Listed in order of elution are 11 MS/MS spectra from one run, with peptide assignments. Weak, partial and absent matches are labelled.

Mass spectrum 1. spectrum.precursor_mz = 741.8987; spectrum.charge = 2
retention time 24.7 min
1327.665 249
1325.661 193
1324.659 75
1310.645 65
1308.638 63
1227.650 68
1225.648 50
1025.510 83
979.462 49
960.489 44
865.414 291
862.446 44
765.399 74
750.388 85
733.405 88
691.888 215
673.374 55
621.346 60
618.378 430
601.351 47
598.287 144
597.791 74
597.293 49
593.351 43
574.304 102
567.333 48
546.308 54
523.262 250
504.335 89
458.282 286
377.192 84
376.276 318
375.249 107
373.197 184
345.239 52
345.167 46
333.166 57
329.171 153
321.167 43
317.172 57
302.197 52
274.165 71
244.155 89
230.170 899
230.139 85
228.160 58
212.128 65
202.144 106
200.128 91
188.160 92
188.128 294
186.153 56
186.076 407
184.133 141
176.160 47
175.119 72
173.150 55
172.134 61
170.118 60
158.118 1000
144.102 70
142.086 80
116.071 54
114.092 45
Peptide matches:
1. [+229.1629]-K[+100.0160]YEDNQK[+229.1629]	90%
PTMs: a TMT 6/10/11-plex tag on the N-terminus, succinylation on K1 and a TMT 6/10/11-plex tag on K7
Elemental formula: C59[13C]8H105N13[15N]2O22
Explained intensity: 33%
Protein's organism: Mus musculus
Observed mass: 1481.783 Da
Order not shown by the fragments: none
Assigned peaks: 376.276 is y1; 504.335 is y2; 618.378 is y3; 733.405 is y4; 862.446 is y5; 1025.510 is y6; 458.282 is b1; 621.346 is b2; 750.388 is b3; 865.414 is b4; 979.462 is b5; 601.351 is y3-NH3; 593.351 is a2; 230.170 is whole tag

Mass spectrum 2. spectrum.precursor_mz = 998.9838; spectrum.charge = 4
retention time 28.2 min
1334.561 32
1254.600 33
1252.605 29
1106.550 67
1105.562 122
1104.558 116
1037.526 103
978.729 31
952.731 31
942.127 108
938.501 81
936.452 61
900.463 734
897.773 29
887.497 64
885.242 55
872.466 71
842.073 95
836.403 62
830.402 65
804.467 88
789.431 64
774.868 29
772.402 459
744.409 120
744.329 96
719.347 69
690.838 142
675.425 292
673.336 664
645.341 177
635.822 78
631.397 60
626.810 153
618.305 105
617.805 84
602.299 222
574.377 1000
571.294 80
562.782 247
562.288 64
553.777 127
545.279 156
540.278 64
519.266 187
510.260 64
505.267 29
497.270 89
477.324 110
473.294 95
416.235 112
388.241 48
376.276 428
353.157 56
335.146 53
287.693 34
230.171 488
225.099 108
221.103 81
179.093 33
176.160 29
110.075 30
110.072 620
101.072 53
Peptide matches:
1. [+229.1629]-GEEGAVQHSQQGQENQDK[+229.1629]DIADGC[+57.0215]M[+15.9949]ETPTK[+229.1629] with an M+2 precursor	95%
PTMs: a TMT 6/10/11-plex tag on the N-terminus, a TMT 6/10/11-plex tag on K18, carbamidomethylation on C24, oxidation on M25 and a TMT 6/10/11-plex tag on K30
Elemental formula: C154[13C]12H267N44[15N]3O62S2
Explained intensity: 85%
Protein's organism: Mus musculus
Observed mass: 3991.906 Da (M+2 peak)
Order not shown by the fragments: G1-E2, Q13-D19, I20-M25
Assigned peaks: 376.276 is y1; 477.324 is y2; 574.377 is y3; 287.693 is y3^2+; 675.425 is y4; 804.467 is y5; 416.235 is b2; 545.279 is b3; 602.299 is b4; 673.336 is b5; 772.402 is b6; 900.463 is b7; 1037.526 is b8; 519.266 is b8^2+; 562.782 is b9^2+; 1252.605 is b10; 626.810 is b10^2+; 690.838 is b11^2+; 719.347 is b12^2+; 842.073 is b19^3+; 1104.558 is y8-CH4SO; 510.260 is b8-H2O^2+; 1106.550 is b9-H2O; 553.777 is b9-H2O^2+; 617.805 is b10-H2O^2+; 774.868 is b13-NH3^2+; 388.241 is a2; 645.341 is a5; 744.409 is a6; 872.466 is a7; 225.099 is internal HS; 335.146 is internal QHS-H2O; 353.157 is internal QHS; 473.294 is internal DK[+229.1629]; 101.072 is immonium Q; 110.072 is immonium H; 230.171 is whole tag; 618.305 is b10-H2O^2+ 13C; 1105.562 is y8-CH4SO 13C

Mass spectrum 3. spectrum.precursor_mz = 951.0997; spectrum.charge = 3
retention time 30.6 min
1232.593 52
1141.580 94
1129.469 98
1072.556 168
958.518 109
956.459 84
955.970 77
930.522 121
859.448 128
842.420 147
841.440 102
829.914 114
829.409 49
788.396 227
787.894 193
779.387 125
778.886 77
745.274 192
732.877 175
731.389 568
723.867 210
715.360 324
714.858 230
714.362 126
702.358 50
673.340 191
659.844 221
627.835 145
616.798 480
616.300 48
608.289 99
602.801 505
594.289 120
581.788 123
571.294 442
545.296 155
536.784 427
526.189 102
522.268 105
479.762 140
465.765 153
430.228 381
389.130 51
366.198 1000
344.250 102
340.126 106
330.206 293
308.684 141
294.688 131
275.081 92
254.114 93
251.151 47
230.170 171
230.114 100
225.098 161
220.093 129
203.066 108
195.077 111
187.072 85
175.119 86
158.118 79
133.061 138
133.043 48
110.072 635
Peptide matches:
1. [+229.1629]-RTEDQVNC[+57.0215]LTQM[+15.9949]PSSIHSDGESN with an M+1 precursor	98%
PTMs: a TMT 6/10/11-plex tag on the N-terminus, carbamidomethylation on C8 and oxidation on M12
Elemental formula: C110[13C]4H185N34[15N]O46S2
Explained intensity: 69%
Protein's organism: Mus musculus
Observed mass: 2850.277 Da (M+1 peak)
Order not shown by the fragments: R1-E3, P13-I16, H17-E21
Assigned peaks: 133.061 is y1; 220.093 is y2; 745.274 is y7; 1129.469 is y11; 308.684 is b3^2+; 731.389 is b4; 366.198 is b4^2+; 859.448 is b5; 430.228 is b5^2+; 958.518 is b6; 479.762 is b6^2+; 1072.556 is b7; 536.784 is b7^2+; 1232.593 is b8; 616.798 is b8^2+; 673.340 is b9^2+; 723.867 is b10^2+; 787.894 is b11^2+; 203.066 is y2-NH3; 389.130 is y4-NH3; 714.362 is b4-NH3; 841.440 is b5-H2O; 842.420 is b5-NH3; 608.289 is b8-NH3^2+; 714.858 is b10-H2O^2+; 778.886 is b11-H2O^2+; 779.387 is b11-NH3^2+; 930.522 is a6; 187.072 is internal GE; 225.098 is internal HS; 230.114 is internal TQ; 251.151 is internal IH; 275.081 is internal NC[+57.0215]; 340.126 is internal HSD; 522.268 is internal PSSIH; 110.072 is immonium H; 133.043 is immonium C(cam); 230.170 is whole tag; 715.360 is b10-H2O^2+ 13C; 788.396 is b11^2+ 13C

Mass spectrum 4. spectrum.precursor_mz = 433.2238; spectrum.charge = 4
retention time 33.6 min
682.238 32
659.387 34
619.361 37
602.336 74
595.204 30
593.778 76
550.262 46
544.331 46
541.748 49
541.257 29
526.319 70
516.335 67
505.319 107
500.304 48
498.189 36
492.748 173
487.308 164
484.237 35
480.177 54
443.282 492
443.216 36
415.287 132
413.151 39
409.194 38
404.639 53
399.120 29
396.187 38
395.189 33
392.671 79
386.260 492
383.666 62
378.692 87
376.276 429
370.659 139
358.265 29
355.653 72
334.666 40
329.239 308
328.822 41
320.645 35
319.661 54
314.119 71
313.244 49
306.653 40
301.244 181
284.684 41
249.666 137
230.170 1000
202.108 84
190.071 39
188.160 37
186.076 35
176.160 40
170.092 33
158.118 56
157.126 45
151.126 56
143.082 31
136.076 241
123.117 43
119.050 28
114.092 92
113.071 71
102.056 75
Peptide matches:
1. [+229.1629]-VGGTSDVEVNEK[+229.1629] plus a calcium ion in place of two protons (+37.947 Da), site not determined	90%
Protein's organism: Mus musculus
Observed mass: 1728.866 Da
Assigned peaks: 376.276 is y1; 505.319 is y2; 619.361 is y3; 443.216 is y5^2+; 492.748 is y6^2+; 550.262 is y7^2+; 593.778 is y8^2+; 329.239 is b1; 386.260 is b2; 443.282 is b3; 544.331 is b4; 487.308 is y2-H2O; 602.336 is y3-NH3; 484.237 is y6-NH3^2+; 541.257 is y7-H2O^2+; 541.748 is y7-NH3^2+; 526.319 is b4-H2O; 301.244 is a1; 358.265 is a2; 415.287 is a3; 516.335 is a4; 480.177 is internal VE[+37.9469]VN; 102.056 is immonium E; 230.170 is whole tag

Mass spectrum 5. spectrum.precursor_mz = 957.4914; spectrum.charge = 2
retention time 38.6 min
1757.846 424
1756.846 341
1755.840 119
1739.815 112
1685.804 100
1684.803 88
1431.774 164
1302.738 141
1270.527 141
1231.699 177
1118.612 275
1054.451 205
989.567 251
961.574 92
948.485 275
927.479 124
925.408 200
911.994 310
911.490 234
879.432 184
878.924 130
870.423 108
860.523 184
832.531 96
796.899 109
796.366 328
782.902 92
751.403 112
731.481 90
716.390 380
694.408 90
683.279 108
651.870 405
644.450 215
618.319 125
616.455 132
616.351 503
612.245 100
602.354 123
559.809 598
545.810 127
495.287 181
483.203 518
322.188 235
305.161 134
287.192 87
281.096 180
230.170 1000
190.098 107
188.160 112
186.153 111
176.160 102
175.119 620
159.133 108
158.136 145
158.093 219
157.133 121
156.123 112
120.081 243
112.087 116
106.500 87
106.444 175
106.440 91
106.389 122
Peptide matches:
1. [+229.1629]-GK[+229.1629]SEEELAEC[+57.0215]FR[+0.9840]	45%
Observed mass: 1912.968 Da
Assigned peaks: 483.203 is y3; 612.245 is y4; 683.279 is y5; 796.366 is y6; 925.408 is y7; 1054.451 is y8; 1270.527 is y10; 287.192 is b1; 644.450 is b2; 731.481 is b3; 860.523 is b4; 989.567 is b5; 1118.612 is b6; 559.809 is b6^2+; 1231.699 is b7; 616.351 is b7^2+; 1302.738 is b8; 651.870 is b8^2+; 1431.774 is b9; 716.390 is b9^2+; 158.093 is y1-H2O; 305.161 is y2-H2O; 616.455 is a2; 832.531 is a4; 961.574 is a5; 948.485 is parent-H2O^2+; 120.081 is immonium F; 230.170 is whole tag

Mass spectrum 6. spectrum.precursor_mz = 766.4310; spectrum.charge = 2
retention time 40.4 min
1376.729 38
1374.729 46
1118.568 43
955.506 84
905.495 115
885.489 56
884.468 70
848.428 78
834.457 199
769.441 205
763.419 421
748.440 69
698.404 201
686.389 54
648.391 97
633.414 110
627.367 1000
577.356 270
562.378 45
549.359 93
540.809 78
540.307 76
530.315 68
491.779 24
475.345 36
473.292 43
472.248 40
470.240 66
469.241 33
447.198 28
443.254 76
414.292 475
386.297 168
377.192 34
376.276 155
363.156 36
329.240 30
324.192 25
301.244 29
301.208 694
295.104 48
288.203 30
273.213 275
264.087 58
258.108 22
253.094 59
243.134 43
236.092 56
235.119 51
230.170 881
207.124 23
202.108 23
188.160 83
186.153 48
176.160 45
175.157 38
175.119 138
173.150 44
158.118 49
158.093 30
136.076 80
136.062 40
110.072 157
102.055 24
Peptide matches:
1. [+229.1629]-ALYADAAPGD[-18.0106]K[+229.1629]	90%
PTMs: a TMT 6/10/11-plex tag on the N-terminus, dehydration on D10 and a TMT 6/10/11-plex tag on K11
Elemental formula: C64[13C]8H112N14[15N]2O20
Explained intensity: 72%
Protein's organism: Mus musculus
Observed mass: 1530.847 Da
Order not shown by the fragments: none
Assigned peaks: 376.276 is y1; 473.292 is y2; 530.315 is y3; 627.367 is y4; 698.404 is y5; 769.441 is y6; 884.468 is y7; 955.506 is y8; 1118.568 is y9; 301.208 is b1; 414.292 is b2; 577.356 is b3; 648.391 is b4; 763.419 is b5; 834.457 is b6; 905.495 is b7; 273.213 is a1; 386.297 is a2; 549.359 is a3; 258.108 is internal ADA; 136.076 is immonium Y; 230.170 is whole tag

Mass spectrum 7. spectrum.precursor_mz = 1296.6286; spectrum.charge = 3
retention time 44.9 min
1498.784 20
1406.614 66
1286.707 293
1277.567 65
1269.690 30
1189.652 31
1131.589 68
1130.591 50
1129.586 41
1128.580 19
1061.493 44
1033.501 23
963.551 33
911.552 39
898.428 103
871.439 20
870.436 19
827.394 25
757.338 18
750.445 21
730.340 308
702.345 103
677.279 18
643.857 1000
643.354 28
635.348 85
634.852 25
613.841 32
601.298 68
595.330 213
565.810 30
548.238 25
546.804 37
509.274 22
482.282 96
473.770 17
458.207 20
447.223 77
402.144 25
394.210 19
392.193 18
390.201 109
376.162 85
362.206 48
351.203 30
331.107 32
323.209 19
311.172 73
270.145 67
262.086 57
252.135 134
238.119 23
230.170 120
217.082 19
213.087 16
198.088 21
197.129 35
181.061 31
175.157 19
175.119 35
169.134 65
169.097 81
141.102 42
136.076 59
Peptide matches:
1. [+229.1629]-C[+57.0215]GPGEPAYTDEPVNM[+15.9949]SAPATVPDPPENVK[+229.1629]W[+31.9898]R	70%
2. [+229.1629]-C[+57.0215]GPGEPAYTDEPVNMSAP[+15.9949]ATVPDPPENVK[+229.1629]W[+31.9898]R	10%
3. [+229.1629]-C[+57.0215]GPGEPAYTDEP[+15.9949]VNMSAPATVPDPPENVK[+229.1629]W[+31.9898]R	10%
The site of the modification is ambiguous.
Protein's organism: Mus musculus
Observed mass: 3886.864 Da
Assigned peaks for the leading candidate: 175.119 is y1; 750.445 is y3; 963.551 is y5; 482.282 is y5^2+; 546.804 is y6^2+; 1189.652 is y7; 595.330 is y7^2+; 1286.707 is y8; 643.857 is y8^2+; 1498.784 is y10; 390.201 is b1; 447.223 is b2; 601.298 is b4; 730.340 is b5; 827.394 is b6; 898.428 is b7; 1061.493 is b8; 1277.567 is b10; 1406.614 is b11; 376.162 is y2-NH3; 473.770 is y5-NH3^2+; 1269.690 is y8-NH3; 634.852 is y8-H2O^2+; 635.348 is y8-NH3^2+; 362.206 is a1; 702.345 is a5; 870.436 is a7; 1033.501 is a8; 141.102 is internal PA-CO; 169.097 is internal PA; 169.134 is internal PV-CO; 197.129 is internal PV; 213.087 is internal PD; 217.082 is internal TD; 252.135 is internal PAT-H2O; 262.086 is internal NM[+15.9949]; 270.145 is internal PAT; 311.172 is internal PVN; 458.207 is internal PVNM[+15.9949]; 548.238 is internal PAYTD; 677.279 is internal PAYTDE; 136.076 is immonium Y; 230.170 is whole tag; 871.439 is a7 13C

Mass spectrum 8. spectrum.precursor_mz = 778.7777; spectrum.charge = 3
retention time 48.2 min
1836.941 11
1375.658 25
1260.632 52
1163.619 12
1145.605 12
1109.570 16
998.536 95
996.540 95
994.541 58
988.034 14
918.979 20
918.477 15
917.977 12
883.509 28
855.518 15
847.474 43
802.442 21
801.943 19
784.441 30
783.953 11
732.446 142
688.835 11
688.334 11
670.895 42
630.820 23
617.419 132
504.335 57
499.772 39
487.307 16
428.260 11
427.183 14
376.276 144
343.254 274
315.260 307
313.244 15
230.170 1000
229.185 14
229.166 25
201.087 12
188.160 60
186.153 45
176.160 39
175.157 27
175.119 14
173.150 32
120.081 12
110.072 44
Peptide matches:
1. [+229.1629]-IPE[+14.0157]GEK[+229.1629]VDFDDIQK[+229.1629]	45%
2. [+229.1629]-IPEGE[+14.0157]K[+229.1629]VDFDDIQK[+229.1629]	45%
The site of the modification is ambiguous.
Protein's organism: Mus musculus
Observed mass: 2333.311 Da
Assigned peaks for the leading candidate: 376.276 is y1; 504.335 is y2; 617.419 is y3; 732.446 is y4; 847.474 is y5; 994.541 is y6; 1109.570 is y7; 996.540 is y13^2+; 343.254 is b1; 670.895 is b8^2+; 801.943 is b10^2+; 487.307 is y2-NH3; 988.034 is y13-NH3^2+; 315.260 is a1; 201.087 is internal E[+14.0157]G; 427.183 is internal PE[+14.0157]GE; 784.441 is internal PE[+14.0157]GEK[+229.1629]; 883.509 is internal PE[+14.0157]GEK[+229.1629]V; 120.081 is immonium F; 230.170 is whole tag; 802.442 is b10^2+ 13C

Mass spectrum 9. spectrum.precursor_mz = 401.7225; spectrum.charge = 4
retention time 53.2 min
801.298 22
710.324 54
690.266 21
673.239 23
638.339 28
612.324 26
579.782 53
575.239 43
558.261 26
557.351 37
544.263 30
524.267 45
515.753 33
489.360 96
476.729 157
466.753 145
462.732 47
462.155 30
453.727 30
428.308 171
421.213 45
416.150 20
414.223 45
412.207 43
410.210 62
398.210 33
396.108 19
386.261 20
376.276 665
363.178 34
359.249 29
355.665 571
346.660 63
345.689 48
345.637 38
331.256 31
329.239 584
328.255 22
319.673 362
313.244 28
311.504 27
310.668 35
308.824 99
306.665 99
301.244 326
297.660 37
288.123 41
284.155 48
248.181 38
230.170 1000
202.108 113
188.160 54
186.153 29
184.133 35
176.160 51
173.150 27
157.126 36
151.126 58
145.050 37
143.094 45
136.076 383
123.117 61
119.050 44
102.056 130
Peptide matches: unidentified
Observed mass: 1602.861 Da

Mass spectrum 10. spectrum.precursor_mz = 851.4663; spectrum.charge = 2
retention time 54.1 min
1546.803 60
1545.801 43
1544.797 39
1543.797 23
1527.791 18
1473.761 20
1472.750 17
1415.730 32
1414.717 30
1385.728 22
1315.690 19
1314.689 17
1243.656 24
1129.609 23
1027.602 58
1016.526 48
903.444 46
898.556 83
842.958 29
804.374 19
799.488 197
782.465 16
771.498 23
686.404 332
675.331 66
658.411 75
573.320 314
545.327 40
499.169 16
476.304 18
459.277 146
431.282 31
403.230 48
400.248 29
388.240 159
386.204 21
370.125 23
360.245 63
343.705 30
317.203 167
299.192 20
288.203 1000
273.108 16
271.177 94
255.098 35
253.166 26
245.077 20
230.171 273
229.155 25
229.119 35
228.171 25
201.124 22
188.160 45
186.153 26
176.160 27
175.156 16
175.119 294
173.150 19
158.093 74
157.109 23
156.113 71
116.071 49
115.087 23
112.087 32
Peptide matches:
1. [+229.1629]-SAANLIVEE[+14.0157]EDLR	45%
2. [+229.1629]-SAANLIVEEE[+14.0157]DLR	45%
The site of the modification is ambiguous.
Protein's organism: Mus musculus
Observed mass: 1700.918 Da
Assigned peaks for the leading candidate: 175.119 is y1; 288.203 is y2; 403.230 is y3; 675.331 is y5; 804.374 is y6; 903.444 is y7; 1016.526 is y8; 1129.609 is y9; 1243.656 is y10; 1314.689 is y11; 1385.728 is y12; 317.203 is b1; 388.240 is b2; 459.277 is b3; 573.320 is b4; 686.404 is b5; 799.488 is b6; 898.556 is b7; 1027.602 is b8; 1414.717 is b11; 157.109 is y1-H2O; 158.093 is y1-NH3; 271.177 is y2-NH3; 386.204 is y3-NH3; 782.465 is b6-NH3; 360.245 is a2; 431.282 is a3; 545.327 is a4; 658.411 is a5; 771.498 is a6; 842.958 is parent-NH3^2+; 201.124 is internal VE-CO; 229.119 is internal VE; 245.077 is internal ED; 255.098 is internal EE[+14.0157]-H2O; 273.108 is internal EE[+14.0157]; 112.087 is immonium R-NH3; 230.171 is whole tag; 1315.690 is y11 13C; 1415.730 is b11 13C

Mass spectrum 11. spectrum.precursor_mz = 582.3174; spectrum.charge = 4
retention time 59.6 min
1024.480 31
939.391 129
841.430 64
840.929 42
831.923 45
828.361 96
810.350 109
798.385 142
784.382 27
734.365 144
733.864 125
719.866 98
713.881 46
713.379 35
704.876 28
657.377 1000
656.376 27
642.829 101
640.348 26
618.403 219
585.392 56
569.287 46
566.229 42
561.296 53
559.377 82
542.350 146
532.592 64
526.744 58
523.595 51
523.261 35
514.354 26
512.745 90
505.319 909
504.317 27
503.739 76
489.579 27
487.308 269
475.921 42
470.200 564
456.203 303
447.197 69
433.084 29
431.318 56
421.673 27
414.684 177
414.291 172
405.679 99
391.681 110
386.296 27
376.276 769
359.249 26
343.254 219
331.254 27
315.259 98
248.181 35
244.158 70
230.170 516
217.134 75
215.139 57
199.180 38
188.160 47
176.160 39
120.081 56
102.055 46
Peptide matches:
1. [+229.1629]-LAQDPFPLYPGELLEK[+229.1629] with a calcium ion in place of two protons (+37.947 Da); the site is not settled	90%
Protein's organism: Mus musculus
Observed mass: 2325.240 Da
Assigned peaks: 376.276 is y1; 505.319 is y2; 618.403 is y3; 713.379 is y10^2+; 343.254 is b1; 414.291 is b2; 542.350 is b3; 657.377 is b4; 359.249 is y1-NH3; 487.308 is y2-H2O; 244.158 is y2-H2O^2+; 640.348 is b4-NH3; 315.259 is a1; 386.296 is a2; 514.354 is a3; 102.055 is immonium E; 120.081 is immonium F; 230.170 is whole tag; 713.881 is y10^2+ 13C

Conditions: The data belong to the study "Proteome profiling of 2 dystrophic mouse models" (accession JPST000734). Taxon: Mus musculus. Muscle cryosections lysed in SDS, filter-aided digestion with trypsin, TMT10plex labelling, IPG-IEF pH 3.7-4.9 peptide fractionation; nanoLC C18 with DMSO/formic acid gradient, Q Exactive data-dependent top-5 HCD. Conditions of this sample: strain: C57BL/6 background; material: tibialis anterior muscle; health: mixed: healthy and Duchenne muscular dystrophy models; time: 16 weeks of age; multiplexed genotypes: wild type, mdx, mdx52 (3 mice each); fraction: IEF fraction 29. For digestion, trypsin was used. Fragmentation was carried out by HCD, with Q Exactive as the instrument.